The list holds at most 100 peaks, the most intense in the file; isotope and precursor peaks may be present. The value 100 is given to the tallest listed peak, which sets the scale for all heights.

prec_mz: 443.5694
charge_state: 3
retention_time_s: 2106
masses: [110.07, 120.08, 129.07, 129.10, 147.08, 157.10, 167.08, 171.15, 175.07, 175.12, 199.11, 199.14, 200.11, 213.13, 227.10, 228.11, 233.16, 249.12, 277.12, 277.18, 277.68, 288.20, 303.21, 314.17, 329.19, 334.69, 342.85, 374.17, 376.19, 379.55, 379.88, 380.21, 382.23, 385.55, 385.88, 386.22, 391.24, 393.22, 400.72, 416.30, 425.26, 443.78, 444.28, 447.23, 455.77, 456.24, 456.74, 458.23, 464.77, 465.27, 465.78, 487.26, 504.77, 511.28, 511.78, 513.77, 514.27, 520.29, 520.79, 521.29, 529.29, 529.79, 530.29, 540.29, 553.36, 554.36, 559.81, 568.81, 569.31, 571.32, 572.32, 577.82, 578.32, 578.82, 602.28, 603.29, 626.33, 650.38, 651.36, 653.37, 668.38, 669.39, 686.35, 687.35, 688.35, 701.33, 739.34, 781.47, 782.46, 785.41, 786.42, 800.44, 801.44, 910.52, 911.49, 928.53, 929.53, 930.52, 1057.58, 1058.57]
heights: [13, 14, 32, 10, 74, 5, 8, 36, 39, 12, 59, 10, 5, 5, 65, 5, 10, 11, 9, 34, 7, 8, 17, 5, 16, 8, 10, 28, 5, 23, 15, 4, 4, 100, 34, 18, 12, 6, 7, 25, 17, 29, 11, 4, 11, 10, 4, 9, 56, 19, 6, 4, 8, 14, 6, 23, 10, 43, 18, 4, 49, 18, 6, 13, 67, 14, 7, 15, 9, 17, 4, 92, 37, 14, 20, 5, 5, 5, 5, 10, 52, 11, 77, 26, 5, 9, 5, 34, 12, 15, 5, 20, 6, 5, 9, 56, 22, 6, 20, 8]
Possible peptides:
* SSPEFLDHIRK (confidence 99%)
Modifications: none
Molecular formula: C59H93N17O18
Precursor mass error: -1.6 ppm
Matched intensity: 67%
Bond coverage: 8 of 10
Protein: Neuroglobin (NGB, Q9NPG2)
Protein's organism: Homo sapiens
Measured neutral mass: 1327.686 Da
Order not fixed by the main ion series: R10-K11
Explained peaks: 110.07 [H immonium], 120.08 [F immonium], 129.10 [y1-H2O], 147.08 [a2], 175.07 [b2], 199.11 [internal PE-CO], 200.11 [internal PE-CO+i], 227.10 [internal PE], 228.11 [internal PE+i], 249.12 [internal EF-CO], 277.12 [internal EF], 277.18 [y4^2], 277.68 [y4^2+i], 303.21 [y2], 334.69 [y5^2], 374.17 [internal PEF], 376.19 [internal FLD], 382.23 [y6-H2O^2], 385.55 [y9^3], 385.88 [y9^3+i], 386.22 [y9^3+2i], 391.24 [y6^2], 416.30 [y3], 455.77 [y7-H2O^2], 464.77 [y7^2], 465.27 [y7^2+i], 465.78 [y7^2+2i], 487.26 [internal PEFL], 520.29 [y8-H2O^2], 520.79 [y8-H2O^2+i], 521.29 [y8-H2O^2+2i], 529.29 [y8^2], 529.79 [y8^2+i], 530.29 [y8^2+2i], 553.36 [y4], 554.36 [y4+i], 568.81 [y9-H2O^2], 569.31 [y9-H2O^2+i], 577.82 [y9^2], 578.32 [y9^2+i], 578.82 [y9^2+2i], 602.28 [internal PEFLD], 603.29 [internal PEFLD+i], 650.38 [y5-H2O], 651.36 [y5-NH3], 668.38 [y5], 739.34 [internal PEFLDH], 781.47 [y6], 910.52 [y7-H2O], 928.53 [y7], 1057.58 [y8], 1058.57 [y8+i]

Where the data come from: Sample from Homo sapiens. Note that fragmentation was by HCD.